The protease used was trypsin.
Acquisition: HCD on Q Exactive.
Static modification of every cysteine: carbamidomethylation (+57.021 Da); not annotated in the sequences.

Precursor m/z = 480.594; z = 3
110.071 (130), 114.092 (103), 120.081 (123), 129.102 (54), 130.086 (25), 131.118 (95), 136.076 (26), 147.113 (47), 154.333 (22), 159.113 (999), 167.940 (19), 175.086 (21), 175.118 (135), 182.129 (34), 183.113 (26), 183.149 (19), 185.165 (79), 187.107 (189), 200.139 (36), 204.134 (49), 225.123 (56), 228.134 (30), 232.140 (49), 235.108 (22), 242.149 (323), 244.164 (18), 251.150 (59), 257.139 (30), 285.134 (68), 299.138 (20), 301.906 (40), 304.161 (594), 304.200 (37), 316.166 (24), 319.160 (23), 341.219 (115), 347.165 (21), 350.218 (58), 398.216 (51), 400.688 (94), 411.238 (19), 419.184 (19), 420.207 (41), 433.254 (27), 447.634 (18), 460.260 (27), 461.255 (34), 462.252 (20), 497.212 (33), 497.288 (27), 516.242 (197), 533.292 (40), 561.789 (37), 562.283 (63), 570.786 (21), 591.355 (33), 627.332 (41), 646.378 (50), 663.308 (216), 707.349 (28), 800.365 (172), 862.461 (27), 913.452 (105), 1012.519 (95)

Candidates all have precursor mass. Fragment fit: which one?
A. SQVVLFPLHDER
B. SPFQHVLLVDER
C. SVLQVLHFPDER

Option: C; peptide: SVLQVLHFPDER. Matched ions (b and y): 4 for A, 4 for B and 12 for C.

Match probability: 99%
Matched peaks:
- H immonium, 110.07
- F immonium, 120.08
- a2, 159.11
- y1, 175.12
- b2, 187.11
- internal QV-CO, 200.14
- internal QV, 228.13
- internal LQ, 242.15
- internal LH, 251.15
- internal HF-CO, 257.14
- internal HF, 285.13
- y2, 304.16
- internal VLQ, 341.22
- internal VLH, 350.22
- internal LHF, 398.22
- y6²⁺, 400.69
- y3, 419.18
- internal HFPD, 497.21
- internal VLHF, 497.29
- y4, 516.24
- y9-H2O²⁺, 561.79
- y9-NH3²⁺, 562.28
- y9²⁺, 570.79
- y10²⁺, 627.33
- y5, 663.31
- y6, 800.37
- y7, 913.45
- y8, 1012.52